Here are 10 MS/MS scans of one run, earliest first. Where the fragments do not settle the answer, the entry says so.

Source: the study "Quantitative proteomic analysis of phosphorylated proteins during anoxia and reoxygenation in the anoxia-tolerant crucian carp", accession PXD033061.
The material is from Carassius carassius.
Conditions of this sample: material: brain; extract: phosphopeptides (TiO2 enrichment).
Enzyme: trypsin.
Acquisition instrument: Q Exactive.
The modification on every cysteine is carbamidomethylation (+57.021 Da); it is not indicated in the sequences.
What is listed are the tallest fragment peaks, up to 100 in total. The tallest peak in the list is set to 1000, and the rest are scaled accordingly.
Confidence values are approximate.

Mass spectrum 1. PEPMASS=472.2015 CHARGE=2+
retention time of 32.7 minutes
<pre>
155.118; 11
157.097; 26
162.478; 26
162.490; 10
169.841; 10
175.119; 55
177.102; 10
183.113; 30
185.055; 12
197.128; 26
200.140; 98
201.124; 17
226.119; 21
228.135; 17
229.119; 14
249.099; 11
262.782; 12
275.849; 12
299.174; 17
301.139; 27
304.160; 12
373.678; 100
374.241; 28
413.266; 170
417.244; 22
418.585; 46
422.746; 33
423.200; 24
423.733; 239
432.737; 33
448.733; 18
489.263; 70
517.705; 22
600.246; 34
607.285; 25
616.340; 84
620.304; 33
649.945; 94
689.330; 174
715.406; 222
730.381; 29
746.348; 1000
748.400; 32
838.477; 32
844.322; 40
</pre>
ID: VGS[Phospho]MDNIK 95%
Interpreted peaks:
- 157.097: b2
- 200.140: int. NI-CO
- 226.119: b3-H3PO4
- 228.135: int. NI
- 373.678: y7-H3PO4 2+
- 374.241: y3
- 489.263: y4
- 620.304: y5
- 689.330: y6-H3PO4
- 746.348: y7-H3PO4
- 844.322: y7

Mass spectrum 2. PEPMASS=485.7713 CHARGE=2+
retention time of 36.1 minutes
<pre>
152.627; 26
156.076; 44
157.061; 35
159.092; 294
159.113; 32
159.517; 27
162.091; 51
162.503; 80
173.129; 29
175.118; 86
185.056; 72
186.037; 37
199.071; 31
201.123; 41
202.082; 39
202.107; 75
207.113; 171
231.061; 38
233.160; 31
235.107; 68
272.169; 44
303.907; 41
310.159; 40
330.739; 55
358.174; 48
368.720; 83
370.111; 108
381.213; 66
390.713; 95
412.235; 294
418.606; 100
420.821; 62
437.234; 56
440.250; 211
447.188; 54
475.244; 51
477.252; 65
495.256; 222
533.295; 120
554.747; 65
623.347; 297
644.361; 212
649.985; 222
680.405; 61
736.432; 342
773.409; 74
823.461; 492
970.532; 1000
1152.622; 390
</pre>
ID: FSLKNSFK 85%
Interpreted peaks:
- 207.113: a2
- 235.107: b2
- 368.720: y6 2+
- 381.213: y3
- 412.235: y7 2+
- 477.252: parent-NH3 2+
- 495.256: y4
- 623.347: y5
- 736.432: y6
- 823.461: y7
- 970.532: parent

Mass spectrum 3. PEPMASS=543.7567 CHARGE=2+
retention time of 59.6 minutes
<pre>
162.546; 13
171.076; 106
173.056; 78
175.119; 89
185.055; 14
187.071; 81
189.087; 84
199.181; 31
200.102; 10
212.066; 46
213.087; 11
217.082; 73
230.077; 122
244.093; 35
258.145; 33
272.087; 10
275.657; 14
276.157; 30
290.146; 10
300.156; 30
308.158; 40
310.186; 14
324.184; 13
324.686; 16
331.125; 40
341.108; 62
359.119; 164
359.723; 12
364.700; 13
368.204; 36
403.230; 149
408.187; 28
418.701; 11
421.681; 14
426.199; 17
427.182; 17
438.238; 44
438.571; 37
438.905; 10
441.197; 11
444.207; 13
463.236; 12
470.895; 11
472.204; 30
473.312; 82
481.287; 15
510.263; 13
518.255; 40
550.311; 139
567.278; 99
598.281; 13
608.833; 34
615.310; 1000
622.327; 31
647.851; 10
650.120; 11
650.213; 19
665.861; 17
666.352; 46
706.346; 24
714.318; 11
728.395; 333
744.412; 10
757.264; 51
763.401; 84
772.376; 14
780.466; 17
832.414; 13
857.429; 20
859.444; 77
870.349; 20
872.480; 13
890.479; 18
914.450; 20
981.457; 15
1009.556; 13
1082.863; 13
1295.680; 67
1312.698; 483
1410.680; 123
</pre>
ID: DGGELPDLDR 98%
Interpreted peaks:
- 173.056: b2
- 175.119: y1
- 187.071: int. GE
- 212.066: b3-H2O
- 213.087: int. PD
- 230.077: b3
- 244.093: int. GGE
- 290.146: y2
- 300.156: int. GEL
- 308.158: y5 2+
- 331.125: a4
- 341.108: b4-H2O
- 359.119: b4
- 364.700: y6 2+
- 403.230: y3
- 441.197: int. PDLD
- 444.207: a5
- 472.204: b5
- 518.255: y4
- 598.281: y5-NH3
- 615.310: y5
- 728.395: y6
- 857.429: y7
- 914.450: y8

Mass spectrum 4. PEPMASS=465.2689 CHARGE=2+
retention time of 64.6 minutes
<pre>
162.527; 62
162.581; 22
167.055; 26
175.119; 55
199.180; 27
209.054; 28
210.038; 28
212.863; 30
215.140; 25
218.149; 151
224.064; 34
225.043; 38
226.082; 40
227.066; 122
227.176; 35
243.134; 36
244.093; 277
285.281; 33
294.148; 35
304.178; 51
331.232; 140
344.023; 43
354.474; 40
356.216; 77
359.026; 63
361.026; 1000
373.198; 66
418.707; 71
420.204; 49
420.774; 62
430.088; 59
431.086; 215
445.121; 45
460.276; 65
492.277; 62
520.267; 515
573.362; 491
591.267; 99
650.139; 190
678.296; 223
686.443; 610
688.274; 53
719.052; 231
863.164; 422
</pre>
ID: DQLLEIAK 90%
Interpreted peaks:
- 218.149: y2
- 226.082: b2-H2O
- 227.066: b2-NH3
- 244.093: b2
- 331.232: y3
- 356.216: int. LLE
- 460.276: y4
- 573.362: y5
- 686.443: y6

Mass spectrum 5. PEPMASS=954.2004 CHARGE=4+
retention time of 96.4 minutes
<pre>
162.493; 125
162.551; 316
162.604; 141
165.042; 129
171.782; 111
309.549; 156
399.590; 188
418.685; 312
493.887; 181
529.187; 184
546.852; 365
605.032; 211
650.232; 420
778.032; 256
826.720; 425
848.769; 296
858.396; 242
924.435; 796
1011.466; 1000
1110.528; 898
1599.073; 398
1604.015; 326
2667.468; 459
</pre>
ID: none found

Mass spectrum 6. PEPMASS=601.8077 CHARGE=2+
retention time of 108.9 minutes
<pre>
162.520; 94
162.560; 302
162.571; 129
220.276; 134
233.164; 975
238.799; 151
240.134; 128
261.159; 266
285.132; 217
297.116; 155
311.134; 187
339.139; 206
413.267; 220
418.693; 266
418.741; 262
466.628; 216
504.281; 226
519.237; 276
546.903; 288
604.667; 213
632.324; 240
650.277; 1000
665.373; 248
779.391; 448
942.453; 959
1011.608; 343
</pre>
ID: LFYFLDEQK 90%
Interpreted peaks:
- 233.164: a2
- 261.159: b2
- 519.237: y4
- 632.324: y5
- 779.391: y6
- 942.453: y7

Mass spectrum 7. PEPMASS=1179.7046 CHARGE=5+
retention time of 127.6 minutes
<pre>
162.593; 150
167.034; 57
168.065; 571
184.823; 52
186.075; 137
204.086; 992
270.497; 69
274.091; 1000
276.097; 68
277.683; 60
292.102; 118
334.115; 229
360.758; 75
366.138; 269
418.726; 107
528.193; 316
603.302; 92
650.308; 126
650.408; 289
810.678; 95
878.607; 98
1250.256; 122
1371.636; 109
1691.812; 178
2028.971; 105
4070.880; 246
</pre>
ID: no peptide assigned

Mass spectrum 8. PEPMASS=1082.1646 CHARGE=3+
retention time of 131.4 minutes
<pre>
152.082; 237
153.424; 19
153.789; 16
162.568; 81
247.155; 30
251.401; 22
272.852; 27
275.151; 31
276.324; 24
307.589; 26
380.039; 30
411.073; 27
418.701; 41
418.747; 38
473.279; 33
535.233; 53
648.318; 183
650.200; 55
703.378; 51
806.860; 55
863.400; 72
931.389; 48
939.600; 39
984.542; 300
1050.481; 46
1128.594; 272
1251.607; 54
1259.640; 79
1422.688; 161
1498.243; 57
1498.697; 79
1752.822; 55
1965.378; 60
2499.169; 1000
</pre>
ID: unidentified

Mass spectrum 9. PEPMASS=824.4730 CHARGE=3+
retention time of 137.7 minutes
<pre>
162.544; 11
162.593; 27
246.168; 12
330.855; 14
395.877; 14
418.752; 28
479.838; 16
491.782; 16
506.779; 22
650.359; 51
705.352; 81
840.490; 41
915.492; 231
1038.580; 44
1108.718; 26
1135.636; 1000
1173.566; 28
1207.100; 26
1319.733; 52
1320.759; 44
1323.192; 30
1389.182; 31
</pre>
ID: no reliable match

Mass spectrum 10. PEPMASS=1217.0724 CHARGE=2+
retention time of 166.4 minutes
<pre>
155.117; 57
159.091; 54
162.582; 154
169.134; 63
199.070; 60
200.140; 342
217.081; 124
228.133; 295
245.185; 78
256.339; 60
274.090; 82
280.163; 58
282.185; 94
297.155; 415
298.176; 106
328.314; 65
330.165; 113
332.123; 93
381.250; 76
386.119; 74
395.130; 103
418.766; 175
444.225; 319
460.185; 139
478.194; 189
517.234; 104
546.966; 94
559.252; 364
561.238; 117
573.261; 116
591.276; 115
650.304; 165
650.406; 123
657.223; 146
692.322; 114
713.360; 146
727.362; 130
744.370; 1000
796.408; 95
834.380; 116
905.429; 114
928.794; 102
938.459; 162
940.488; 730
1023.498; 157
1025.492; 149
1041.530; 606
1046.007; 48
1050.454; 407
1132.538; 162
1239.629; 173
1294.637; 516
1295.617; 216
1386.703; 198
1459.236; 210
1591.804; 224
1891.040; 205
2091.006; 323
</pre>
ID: none found